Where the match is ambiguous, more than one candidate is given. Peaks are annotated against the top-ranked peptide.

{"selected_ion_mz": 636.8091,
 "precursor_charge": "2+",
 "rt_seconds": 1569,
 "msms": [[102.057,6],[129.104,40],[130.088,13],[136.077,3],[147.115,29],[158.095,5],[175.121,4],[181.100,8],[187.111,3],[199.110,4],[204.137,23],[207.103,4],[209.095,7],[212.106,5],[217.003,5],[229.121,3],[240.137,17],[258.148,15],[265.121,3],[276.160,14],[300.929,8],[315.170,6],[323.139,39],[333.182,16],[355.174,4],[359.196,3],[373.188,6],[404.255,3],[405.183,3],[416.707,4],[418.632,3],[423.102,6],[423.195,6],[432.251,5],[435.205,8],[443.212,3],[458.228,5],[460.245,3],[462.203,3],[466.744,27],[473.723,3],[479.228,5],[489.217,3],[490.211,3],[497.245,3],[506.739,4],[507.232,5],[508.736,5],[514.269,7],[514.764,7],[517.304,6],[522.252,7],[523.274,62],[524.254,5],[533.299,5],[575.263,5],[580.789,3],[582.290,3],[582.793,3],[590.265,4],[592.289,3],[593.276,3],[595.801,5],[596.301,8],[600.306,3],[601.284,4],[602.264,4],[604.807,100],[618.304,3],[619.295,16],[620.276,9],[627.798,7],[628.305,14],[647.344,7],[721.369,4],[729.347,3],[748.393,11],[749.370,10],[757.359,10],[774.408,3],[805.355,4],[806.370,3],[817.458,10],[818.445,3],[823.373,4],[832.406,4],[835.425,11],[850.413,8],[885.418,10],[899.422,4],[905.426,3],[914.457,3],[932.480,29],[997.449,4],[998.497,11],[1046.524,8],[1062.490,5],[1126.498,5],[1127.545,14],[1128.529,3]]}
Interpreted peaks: {"immonium E": 102.057, "y1-H2O": 129.104, "y1-NH3": 130.088, "immonium Y": 136.077, "y1": 147.115, "y2-H2O": 258.148, "y2": 276.160, "y3-CH4SO": 359.196, "y3-H2O": 405.183, "b8-H2O^2": 416.707, "y3": 423.195, "b3": 435.205, "y4-CH4SO": 460.245, "y4": 524.254, "parent-CH4SO^2": 604.807, "parent-H2O^2": 627.798, "a7": 721.369, "b7": 749.370, "y8-CH4SO": 774.408, "b8-H2O": 832.406, "b8": 850.413, "b9": 997.449, "b10": 1126.498}
What it could be:
1) RYDGSGITM(+15.99)EK (high)
Mods: oxidation on M9
Theoretical neutral mass: 1271.5816 Da
Error: +17.3 ppm
Explained intensity: 33%
Observed mass: 1271.604 Da

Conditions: Recorded for this sample: material: bacterial cells; medium: meat simulation medium; time: exponential growth phase. Proteins were digested with trypsin. Spectra from Q Exactive HF-X, fragmentation method HCD.